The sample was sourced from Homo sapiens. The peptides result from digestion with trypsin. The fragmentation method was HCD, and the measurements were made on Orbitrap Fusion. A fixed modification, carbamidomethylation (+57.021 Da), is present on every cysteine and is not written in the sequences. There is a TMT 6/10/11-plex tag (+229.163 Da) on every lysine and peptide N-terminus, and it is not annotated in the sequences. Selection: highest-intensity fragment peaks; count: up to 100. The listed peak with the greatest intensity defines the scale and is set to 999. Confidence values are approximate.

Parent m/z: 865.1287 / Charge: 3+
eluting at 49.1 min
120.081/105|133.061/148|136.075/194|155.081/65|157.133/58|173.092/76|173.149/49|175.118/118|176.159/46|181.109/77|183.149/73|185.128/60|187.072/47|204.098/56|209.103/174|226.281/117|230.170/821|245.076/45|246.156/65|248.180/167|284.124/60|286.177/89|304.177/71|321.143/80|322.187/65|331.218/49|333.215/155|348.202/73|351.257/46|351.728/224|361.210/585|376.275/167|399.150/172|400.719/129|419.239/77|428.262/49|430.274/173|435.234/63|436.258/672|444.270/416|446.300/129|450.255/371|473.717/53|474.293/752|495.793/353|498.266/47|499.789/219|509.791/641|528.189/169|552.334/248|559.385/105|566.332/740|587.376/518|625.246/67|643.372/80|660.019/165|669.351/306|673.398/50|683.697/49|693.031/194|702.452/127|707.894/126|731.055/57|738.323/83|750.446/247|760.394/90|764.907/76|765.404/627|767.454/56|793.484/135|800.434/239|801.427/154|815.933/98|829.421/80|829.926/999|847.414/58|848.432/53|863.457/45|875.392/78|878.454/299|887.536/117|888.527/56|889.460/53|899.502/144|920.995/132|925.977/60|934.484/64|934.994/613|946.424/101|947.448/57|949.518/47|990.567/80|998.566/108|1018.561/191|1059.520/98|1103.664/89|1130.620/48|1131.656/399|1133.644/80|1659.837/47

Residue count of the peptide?
Number of residues: 20.

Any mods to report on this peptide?
None to report.

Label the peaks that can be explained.
133.061: y1
204.098: y2
702.452: b2
351.728: b2++
887.536: b4
444.270: b4++
1018.561: b5
509.791: b5++
1131.656: b6
566.332: b6++
643.372: b8++
707.894: b9++
765.404: b10++
829.926: b11++
878.454: b12++
934.994: b13++
187.072: y2-NH3
925.977: b13-H2O++
1103.664: a6
284.124: int(PGE)
322.187: int(LHA)
348.202: int(PLH)
399.150: int(PGED)
419.239: int(PLHA)
528.189: int(PGEDE)
625.246: int(PGEDEP)
230.170: intact tag

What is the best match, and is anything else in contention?
KDGQMLPGEDEPLHALVTAN (prob. 0.99)

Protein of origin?
Splicing factor 1 (SF1, Q15637), residues 191 to 210.

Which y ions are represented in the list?
y1 and y2.